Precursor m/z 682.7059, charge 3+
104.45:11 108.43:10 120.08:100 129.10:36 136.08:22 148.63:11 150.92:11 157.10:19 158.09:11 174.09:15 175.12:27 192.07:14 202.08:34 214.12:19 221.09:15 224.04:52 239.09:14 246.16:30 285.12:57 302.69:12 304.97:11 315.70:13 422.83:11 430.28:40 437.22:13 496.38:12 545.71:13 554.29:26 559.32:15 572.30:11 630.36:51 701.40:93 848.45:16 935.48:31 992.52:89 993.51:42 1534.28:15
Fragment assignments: 175.12 y1+; 246.16 y2+; 430.28 y4+; 559.32 y5+; 630.36 y6+; 701.40 y7+; 848.45 y8+; 935.48 y9+; 992.52 y10+; 202.08 b2+; 572.30 b6+; 158.09 y1-NH3+; 285.12 b3-H2O+; 554.29 b6-H2O+; 174.09 a2+; 129.10 int. GV-CO; 157.10 int. GV; 214.12 int. GVG; 120.08 immonium F
Proposed sequence: NSTVAVLGVGGVGSFAAEALAR
Confidence: very high, 99%
Next best: none in contention
PTMs: none | Precursor error: +2.6 ppm | Explained intensity: 71% | Protein match: tRNA threonylcarbamoyladenosine dehydratase (tcdA, O32037) | Species: Bacillus subtilis | Measured neutral mass: 2045.096 Da | Residues whose order the peaks leave open: N1-S2, T3-V6, L7-V12, A19-L20

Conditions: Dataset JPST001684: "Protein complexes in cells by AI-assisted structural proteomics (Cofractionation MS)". The sample was sourced from Bacillus subtilis subsp. subtilis str. 168. Sample conditions: strain: 168. enzyme=trypsin. Acquisition instrument: Q Exactive.